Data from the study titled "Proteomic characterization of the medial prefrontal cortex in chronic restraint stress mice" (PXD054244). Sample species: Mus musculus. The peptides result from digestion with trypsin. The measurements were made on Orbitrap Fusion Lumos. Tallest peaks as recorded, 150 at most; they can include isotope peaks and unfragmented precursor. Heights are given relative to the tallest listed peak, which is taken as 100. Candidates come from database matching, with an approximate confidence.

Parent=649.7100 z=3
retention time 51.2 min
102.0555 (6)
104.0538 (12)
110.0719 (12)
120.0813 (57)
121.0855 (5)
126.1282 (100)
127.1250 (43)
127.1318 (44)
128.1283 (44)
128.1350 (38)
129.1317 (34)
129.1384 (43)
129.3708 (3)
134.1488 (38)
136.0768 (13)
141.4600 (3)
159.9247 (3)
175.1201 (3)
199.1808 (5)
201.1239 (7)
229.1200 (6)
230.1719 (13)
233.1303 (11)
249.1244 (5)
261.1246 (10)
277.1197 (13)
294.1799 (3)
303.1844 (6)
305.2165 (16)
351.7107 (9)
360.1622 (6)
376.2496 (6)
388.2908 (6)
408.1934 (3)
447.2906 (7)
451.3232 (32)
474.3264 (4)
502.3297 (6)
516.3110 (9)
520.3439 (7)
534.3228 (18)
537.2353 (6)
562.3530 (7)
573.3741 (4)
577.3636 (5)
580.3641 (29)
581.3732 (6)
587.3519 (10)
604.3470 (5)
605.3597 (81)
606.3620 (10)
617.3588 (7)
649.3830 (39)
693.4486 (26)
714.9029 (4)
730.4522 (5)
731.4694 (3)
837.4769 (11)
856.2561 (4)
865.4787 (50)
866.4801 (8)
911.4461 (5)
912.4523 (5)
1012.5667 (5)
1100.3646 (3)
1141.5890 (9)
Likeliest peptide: [+304.2071]-AASAPYFEILEK[+304.2071]
Reliability: very strong, 99%
Mods: a TMTpro tag on the N-terminus and a TMTpro tag on K12; Chemical formula: C79[13C]14H145N15[15N]4O25; Theoretical neutral mass: 1946.1010 Da; Precursor error: +3.7 ppm; Share of listed intensity explained: 80%; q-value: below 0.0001; Taxon: Mus musculus
Peaks accounted for: tag reporter = 126.13, b4 = 605.36, imm(F) = 120.08, b6 = 865.48, tag reporter = 127.13, tag reporter = 128.13, tag reporter = 129.14, tag reporter = 127.13, tag reporter = 134.15, tag reporter = 128.14, tag reporter = 129.13, y1 = 451.32, y2 = 580.36, y3 = 693.45, b3 = 534.32, cleaved tag = 305.22, FE internal = 277.12, imm(Y) = 136.08, a6 = 837.48, PY-28 internal = 233.13, b4-18 = 587.35, b4 M+1 = 606.36, PY internal = 261.12, b3-18 = 516.31, b8 = 1141.59, b6 M+1 = 866.48, y2-18 = 562.35, b2 = 447.29, imm(E) = 102.06, b1 = 376.25, PYFE internal = 537.24, imm(F) M+1 = 121.09, FE-28 internal = 249.12, a4 = 577.36, PYF internal = 408.19